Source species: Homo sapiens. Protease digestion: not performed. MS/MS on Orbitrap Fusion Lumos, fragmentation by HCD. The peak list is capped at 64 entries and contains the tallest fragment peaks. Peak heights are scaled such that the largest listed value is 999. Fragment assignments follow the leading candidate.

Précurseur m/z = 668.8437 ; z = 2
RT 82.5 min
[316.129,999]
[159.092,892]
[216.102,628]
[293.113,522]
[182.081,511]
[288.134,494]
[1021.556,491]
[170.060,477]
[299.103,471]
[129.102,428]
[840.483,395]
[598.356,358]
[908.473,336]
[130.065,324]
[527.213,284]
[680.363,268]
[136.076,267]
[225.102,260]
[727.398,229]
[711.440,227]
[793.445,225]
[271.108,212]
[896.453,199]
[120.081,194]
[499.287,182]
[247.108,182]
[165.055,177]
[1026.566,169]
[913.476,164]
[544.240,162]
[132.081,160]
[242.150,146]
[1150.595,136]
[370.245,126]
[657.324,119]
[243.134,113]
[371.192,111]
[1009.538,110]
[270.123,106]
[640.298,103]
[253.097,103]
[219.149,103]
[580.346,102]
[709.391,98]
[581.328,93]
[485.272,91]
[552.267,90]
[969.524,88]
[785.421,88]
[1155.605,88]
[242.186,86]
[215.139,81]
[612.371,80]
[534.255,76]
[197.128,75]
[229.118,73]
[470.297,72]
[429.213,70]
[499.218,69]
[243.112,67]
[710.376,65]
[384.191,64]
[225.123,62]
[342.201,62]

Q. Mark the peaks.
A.
ion	m/z
y1 +Y	182.08
y4 +QLE	552.27
y5 +K	680.36
y6 +L	793.45
y7 +D	908.47
y8 +I	1021.56
y9 +E	1150.60
b2 +WE	316.13
b3 +I	429.21
b4 +D	544.24
b5 +L	657.32
b6 +K	785.42
b7 +Q	913.48
b8 +L	1026.57
b9 +E	1155.61
y2-18	293.11
y4-18	534.26
b7-17	896.45
b8-17	1009.54
a2	288.13
internal EI-28	215.14
internal EI-18	225.12
internal ID	229.12
internal QL	242.15
internal LK	242.19
internal EI	243.13
internal IDL	342.20
internal LKQ	370.25
internal QLE	371.19
internal IDLK	470.30
internal DLKQ	485.27
internal KQLE	499.29
immonium Y	136.08
immonium W	159.09

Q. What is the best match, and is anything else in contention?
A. WEIDLKQLEY
Confidence in the match: 99%

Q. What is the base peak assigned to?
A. The peak at m/z 316.129 is assigned to b2, which represents the first 2 residues (WE), charge 1+.

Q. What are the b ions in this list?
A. b2, b3, b4, b5, b6, b7, b8 and b9.

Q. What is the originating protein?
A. Tyrosine aminotransferase (TAT, P17735), residues 194 to 203.